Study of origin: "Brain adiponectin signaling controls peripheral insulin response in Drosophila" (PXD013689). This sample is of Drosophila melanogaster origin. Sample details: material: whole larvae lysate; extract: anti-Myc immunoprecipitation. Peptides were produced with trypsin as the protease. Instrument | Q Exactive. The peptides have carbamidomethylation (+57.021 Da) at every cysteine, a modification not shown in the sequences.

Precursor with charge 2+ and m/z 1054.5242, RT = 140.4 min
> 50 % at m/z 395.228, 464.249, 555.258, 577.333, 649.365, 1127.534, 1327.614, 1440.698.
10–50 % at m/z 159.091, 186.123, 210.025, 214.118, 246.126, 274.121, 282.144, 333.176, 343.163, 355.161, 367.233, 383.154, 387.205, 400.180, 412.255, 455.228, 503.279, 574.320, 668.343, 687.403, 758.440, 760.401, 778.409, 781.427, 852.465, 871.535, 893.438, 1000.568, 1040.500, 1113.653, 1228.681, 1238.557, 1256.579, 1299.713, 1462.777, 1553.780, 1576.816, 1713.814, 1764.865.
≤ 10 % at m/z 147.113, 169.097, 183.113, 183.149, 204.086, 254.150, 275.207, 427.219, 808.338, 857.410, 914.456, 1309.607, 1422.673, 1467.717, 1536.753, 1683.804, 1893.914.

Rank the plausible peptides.
- (-17.03)-QAVLCILAESFDEPNYKK, 0.99

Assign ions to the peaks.
y1 at 147.113, internal LC-CO at 246.126, a3 at 254.150, internal LC at 274.121, y2 at 275.207, b3 at 282.144, a4 at 367.233, internal LCI at 387.205, b4 at 395.228, b5 at 555.258, y5 at 649.365, b6 at 668.343, y6-H2O at 760.401, y6 at 778.409, b7 at 781.427, b8 at 852.465, y14++ at 857.410, y7 at 893.438, y8 at 1040.500, y9 at 1127.534, y10-H2O at 1238.557, y10 at 1256.579, y11-H2O at 1309.607, y11 at 1327.614, y12 at 1440.698, y13-NH3 at 1536.753, y13 at 1553.780, y14 at 1713.814

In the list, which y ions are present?
y1, y2, y5, y6, y7, y8, y9, y10, y11, y12, y13 and y14.

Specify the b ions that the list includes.
b3, b4, b5, b6, b7 and b8.

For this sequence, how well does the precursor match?
Expected m/z 1054.5221; deviation +2.0 ppm.

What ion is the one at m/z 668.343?
The signal at m/z 668.343 corresponds to b6, namely the first 6 residues (QAVLCI), charge 1+.